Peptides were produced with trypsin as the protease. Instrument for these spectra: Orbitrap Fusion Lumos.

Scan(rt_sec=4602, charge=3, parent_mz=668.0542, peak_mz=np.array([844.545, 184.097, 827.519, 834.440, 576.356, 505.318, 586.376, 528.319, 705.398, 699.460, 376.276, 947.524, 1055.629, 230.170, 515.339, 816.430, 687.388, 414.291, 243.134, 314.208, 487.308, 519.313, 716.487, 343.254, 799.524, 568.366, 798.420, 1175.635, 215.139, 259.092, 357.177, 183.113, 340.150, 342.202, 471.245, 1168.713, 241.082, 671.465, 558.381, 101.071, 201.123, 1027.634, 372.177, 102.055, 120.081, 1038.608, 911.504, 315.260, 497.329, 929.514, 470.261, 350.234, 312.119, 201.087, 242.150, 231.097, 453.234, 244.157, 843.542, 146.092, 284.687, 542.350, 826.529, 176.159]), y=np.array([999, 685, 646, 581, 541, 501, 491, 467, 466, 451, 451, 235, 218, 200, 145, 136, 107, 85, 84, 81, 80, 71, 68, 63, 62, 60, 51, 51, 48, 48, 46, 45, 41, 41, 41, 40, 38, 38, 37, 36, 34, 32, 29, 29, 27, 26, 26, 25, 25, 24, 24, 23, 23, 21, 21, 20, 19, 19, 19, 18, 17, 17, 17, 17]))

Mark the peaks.
376.28 -> y1, 505.32 -> y2, 576.36 -> y3, 705.40 -> y4, 834.44 -> y5, 947.52 -> y6, 1175.64 -> y7, 343.25 -> b1, 414.29 -> b2, 515.34 -> b3, 586.38 -> b4, 699.46 -> b5, 827.52 -> b6, 1055.63 -> b7, 528.32 -> b7 2+, 1168.71 -> b8, 487.31 -> y2-H2O, 244.16 -> y2-H2O 2+, 687.39 -> y4-H2O, 816.43 -> y5-H2O, 929.51 -> y6-H2O, 497.33 -> b3-H2O, 568.37 -> b4-H2O, 1038.61 -> b7-NH3, 519.31 -> b7-H2O 2+, 315.26 -> a1, 558.38 -> a4, 671.47 -> a5, 799.52 -> a6, 1027.63 -> a7, 201.09 -> internal-EA, 215.14 -> internal-LE-CO, 231.10 -> internal-EE-CO, 241.08 -> internal-EE-H2O, 242.15 -> internal-LQ, 243.13 -> internal-LE, 259.09 -> internal-EE, 314.21 -> internal-K[Succinyl]L-CO, 342.20 -> internal-K[Succinyl]L, 357.18 -> internal-QK[Succinyl], 372.18 -> internal-LEE, 453.23 -> internal-K[Succinyl]LE-H2O, 470.26 -> internal-LQK[Succinyl], 471.25 -> internal-K[Succinyl]LE, 101.07 -> Q immonium, 102.06 -> E immonium, 230.17 -> tag ion

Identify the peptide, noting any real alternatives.
[TMT6plex]-LATALQK[Succinyl]LEEAEK[TMT6plex]
Assignment confidence: probable

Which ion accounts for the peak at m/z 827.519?
m/z: 827.519 | Ion: b6 | Description: the first 6 residues (LATALQ), charge 1+

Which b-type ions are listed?
b1, b2, b3, b4, b5, b6, b7 and b8.

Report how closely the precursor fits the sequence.
m/z (calc) = 668.0539; error = +0.4 ppm.